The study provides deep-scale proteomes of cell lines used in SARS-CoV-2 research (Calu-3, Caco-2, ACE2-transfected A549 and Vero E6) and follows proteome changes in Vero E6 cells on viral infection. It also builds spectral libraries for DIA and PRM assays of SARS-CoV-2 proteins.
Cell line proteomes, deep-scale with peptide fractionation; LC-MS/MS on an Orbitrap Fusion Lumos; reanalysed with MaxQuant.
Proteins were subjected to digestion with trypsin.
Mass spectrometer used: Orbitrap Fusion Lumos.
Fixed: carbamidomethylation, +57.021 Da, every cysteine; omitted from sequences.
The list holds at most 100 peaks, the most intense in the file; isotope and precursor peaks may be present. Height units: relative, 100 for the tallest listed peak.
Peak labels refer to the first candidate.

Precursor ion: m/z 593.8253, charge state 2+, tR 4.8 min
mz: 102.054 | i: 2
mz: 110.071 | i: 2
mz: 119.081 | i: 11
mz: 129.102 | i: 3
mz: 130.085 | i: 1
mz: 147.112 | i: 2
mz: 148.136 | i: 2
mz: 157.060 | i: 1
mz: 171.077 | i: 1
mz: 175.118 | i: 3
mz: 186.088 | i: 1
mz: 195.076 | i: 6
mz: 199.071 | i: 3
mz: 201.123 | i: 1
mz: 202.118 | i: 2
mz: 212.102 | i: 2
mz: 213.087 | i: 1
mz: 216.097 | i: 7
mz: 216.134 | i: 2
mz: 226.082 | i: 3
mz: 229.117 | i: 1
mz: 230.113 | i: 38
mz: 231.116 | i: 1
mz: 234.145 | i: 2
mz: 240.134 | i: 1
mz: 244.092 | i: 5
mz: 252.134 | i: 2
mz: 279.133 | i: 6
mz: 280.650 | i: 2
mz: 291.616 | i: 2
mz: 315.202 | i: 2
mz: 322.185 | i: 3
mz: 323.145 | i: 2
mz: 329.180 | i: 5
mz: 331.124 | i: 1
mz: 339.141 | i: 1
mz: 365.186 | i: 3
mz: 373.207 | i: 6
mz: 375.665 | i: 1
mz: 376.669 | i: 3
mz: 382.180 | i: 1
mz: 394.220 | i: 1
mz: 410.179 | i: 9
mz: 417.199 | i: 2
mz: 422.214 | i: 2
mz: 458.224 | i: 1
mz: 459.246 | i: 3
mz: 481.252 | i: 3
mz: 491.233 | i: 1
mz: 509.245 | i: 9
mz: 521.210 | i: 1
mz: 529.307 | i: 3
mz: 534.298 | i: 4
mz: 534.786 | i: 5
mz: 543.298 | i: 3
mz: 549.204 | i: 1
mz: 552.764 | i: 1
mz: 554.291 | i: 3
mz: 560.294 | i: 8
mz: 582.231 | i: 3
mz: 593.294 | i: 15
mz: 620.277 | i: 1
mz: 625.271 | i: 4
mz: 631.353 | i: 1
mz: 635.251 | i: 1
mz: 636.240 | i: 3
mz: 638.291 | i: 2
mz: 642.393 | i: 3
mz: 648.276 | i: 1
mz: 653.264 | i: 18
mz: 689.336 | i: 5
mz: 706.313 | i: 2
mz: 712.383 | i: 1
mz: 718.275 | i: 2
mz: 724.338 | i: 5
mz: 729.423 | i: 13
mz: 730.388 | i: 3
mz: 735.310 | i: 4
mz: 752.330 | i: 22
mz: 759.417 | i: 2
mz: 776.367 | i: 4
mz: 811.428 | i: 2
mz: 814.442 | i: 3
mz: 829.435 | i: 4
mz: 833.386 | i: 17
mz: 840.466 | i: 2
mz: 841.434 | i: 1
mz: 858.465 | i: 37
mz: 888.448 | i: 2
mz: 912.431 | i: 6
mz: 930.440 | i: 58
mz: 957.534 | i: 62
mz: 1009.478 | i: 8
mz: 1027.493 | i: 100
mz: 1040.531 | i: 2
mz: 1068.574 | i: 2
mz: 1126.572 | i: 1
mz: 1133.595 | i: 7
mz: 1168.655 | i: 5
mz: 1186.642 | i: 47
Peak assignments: 957.53 [y(8)]; 1186.64 [precursor]; 230.11 [b(2)]; 858.47 [y(7)]; 729.42 [y(6)]; 373.21 [y(3)]; 329.18 [b(3)]; 534.79 [y(9)-NH3++]; 534.30 [y(9)-H2O++]; 814.44 [b(7)]; 529.31 [y(4)]; 543.30 [y(9)++]; 129.10 [y(1)-H2O]; 642.39 [y(5)]; 212.10 [b(2)-H2O]; 147.11 [y(1)]; 102.05 [imm(E)]; 1068.57 [y(9)-NH3]; 202.12 [a(2)]; 1040.53 [b(9)]; 130.09 [y(1)-NH3]; 213.09 [b(2)-NH3]; 231.12 [b(2) iso1]; 841.43 [y(7)-NH3]; 458.22 [b(4)]
Sequence: TQVESLRPEK 0.99
Modifications: none
Share of listed intensity explained: 37%
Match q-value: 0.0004
Measured neutral mass: 1185.636 Da
Residues the ladder does not order: P8-E9